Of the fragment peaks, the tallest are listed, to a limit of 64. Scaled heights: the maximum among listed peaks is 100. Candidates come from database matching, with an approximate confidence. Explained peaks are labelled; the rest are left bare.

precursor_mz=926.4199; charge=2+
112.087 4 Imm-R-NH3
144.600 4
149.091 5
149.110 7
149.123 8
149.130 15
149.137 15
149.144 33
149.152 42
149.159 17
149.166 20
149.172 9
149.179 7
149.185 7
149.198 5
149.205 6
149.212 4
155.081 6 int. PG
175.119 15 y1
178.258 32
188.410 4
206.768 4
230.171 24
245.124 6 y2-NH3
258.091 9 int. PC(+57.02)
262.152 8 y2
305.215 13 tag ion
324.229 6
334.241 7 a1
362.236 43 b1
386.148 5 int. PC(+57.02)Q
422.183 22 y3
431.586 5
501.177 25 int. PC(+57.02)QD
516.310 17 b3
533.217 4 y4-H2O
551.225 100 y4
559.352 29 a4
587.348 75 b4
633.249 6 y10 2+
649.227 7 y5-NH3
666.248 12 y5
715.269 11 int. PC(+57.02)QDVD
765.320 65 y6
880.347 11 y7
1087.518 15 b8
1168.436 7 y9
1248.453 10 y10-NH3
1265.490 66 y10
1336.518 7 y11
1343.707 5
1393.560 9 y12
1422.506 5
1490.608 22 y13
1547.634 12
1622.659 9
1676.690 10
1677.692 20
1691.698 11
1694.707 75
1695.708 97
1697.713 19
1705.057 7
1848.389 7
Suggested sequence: (+304.21)-GPGAPC(+57.02)QDVDEC(+57.02)SR
Probability: 0.99
Calculated monoisotopic mass: 1850.8212 Da; Explained intensity: 53%; Protein: Latent-transforming growth factor beta-binding protein 4 (Ltbp4, Q8K4G1); Protein's organism: Mus musculus; Neutral mass: 1850.825 Da; Order taken from the database: C6-Q7

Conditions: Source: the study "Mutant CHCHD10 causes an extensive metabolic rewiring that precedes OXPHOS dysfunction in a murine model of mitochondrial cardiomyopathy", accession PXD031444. The origin of the sample is Mus musculus. Sample conditions: material: heart. The protease used was trypsin. Instrument: Orbitrap Fusion Lumos, HCD.